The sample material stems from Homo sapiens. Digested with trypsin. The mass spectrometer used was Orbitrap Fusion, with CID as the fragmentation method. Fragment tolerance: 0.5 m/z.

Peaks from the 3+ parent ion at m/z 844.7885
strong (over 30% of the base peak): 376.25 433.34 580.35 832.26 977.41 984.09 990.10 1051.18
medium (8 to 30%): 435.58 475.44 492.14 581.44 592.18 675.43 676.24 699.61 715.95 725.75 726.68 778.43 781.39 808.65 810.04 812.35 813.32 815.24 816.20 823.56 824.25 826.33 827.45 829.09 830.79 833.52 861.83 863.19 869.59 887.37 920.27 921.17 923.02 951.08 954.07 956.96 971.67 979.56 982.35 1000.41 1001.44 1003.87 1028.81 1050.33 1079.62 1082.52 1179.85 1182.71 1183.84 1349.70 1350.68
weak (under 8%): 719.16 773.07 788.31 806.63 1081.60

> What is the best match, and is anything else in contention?
(tmt)-NLPYK(ac)ITAEEMYDIFGK(tmt) (very high)

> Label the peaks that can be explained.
{"376.25": "y1", "433.34": "y2", "580.35": "y3", "581.44": "y3 iso1", "675.43": "y4-H2O", "715.95": "b10 2+", "781.39": "b11 2+", "808.65": "y5", "823.56": "y12 2+", "863.19": "b12 2+", "887.37": "b5", "971.67": "y6", "977.41": "b14 2+", "990.10": "y14 2+", "1000.41": "b6", "1001.44": "b6 iso1"}

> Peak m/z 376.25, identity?
m/z 376.25 is y1: the last residue (K), charge 1+.

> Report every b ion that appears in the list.
b5, b6, b10, b11, b12 and b14.

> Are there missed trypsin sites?
No, none.